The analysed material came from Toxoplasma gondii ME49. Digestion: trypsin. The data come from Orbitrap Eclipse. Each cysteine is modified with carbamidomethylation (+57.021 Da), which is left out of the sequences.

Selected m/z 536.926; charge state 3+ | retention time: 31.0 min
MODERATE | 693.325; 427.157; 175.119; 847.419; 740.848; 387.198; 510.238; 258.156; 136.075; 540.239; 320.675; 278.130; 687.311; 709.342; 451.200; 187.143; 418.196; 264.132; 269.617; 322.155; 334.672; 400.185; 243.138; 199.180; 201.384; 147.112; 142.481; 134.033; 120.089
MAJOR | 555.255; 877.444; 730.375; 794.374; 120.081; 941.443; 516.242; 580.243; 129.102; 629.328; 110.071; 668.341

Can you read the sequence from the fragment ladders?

The uncharged mass of the precursor at m/z 536.926 (3+) is 1607.756 Da.

y series, read from the C-terminus, beginning at water plus a proton (19.018):
y1 175.119: +156.101 = R
y2 322.155: +147.036 = M(+15.99)
y3 451.200: +129.045 = E
y4 580.243: +129.043 = E
y5 693.325: +113.082 = L/I
y6 794.374: +101.049 = T
y7 941.443: +147.069 = F
Gap from the last y ion to MH+: 667.32 = an open gap

b series, N-terminal end first, starting from the mass of a proton (1.007):
b? 418.196: +417.189 = an open gap
b? 555.255: +137.059 = H
b? 668.341: +113.086 = L/I

The steps fix [417.189]HLFTLEEM(+15.99)R, where a mass stands for residues that they leave open. Read L as L or I.

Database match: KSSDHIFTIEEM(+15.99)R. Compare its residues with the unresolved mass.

417.189: KSSD, 417.186 by calculation
Peptide mass: 1607.761 Da (calculated).

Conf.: secure
Peak labels: y1+ 175.119, y2+ 322.155, y3+ 451.200, y4+ 580.243, y5+ 693.325, y6+ 794.374, y7+ 941.443, y12++ 740.848, b4+ 418.196, b5+ 555.255, b5++ 278.130, b6+ 668.341, b6++ 334.672, y2-CH4SO+ 258.156, y3-CH4SO+ 387.198, y4-CH4SO+ 516.242, y5-CH4SO+ 629.328, y6-CH4SO+ 730.375, y7-CH4SO+ 877.444, b4-H2O+ 400.185, b5-NH3++ 269.617, int. SSDH 427.157, imm(H) 110.071, imm(F) 120.081